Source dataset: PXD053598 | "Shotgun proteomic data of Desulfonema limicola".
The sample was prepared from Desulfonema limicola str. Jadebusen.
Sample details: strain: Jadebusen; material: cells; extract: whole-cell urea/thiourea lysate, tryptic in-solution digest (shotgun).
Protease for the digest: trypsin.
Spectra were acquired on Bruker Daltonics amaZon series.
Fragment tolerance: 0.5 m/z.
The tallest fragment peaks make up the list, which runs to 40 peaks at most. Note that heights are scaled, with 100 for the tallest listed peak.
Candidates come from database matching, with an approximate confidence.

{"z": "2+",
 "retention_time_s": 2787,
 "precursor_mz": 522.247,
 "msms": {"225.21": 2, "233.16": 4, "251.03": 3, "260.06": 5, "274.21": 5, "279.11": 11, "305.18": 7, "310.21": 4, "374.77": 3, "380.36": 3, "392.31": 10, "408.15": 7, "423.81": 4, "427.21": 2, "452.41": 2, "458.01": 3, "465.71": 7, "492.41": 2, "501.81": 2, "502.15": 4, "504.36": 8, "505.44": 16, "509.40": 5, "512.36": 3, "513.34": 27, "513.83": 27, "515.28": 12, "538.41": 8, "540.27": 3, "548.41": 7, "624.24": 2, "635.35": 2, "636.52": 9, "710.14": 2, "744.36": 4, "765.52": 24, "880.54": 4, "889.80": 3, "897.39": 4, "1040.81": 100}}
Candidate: YDEMLSGTK
Chance of being right: 99%
Modified residues: none
Calculated monoisotopic mass: 1042.4641 Da
Matched intensity: 34%
Backbone bonds with an ion: 7 of 8
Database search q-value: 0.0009
Source protein: CBS domain-containing protein (dnl_40200, A0A975BAG5)
Protein positions: 75-83
Residues the ladder does not order: G7-T8
Labelled peaks:
* 305.18 = y3
* 392.31 = y4
* 505.44 = y5
* 636.52 = y6
* 765.52 = y7
* 880.54 = y8
* 279.11 = b2
* 408.15 = b3
* 897.39 = b8
* 380.36 = a3
* 513.34 = precursor-H2O++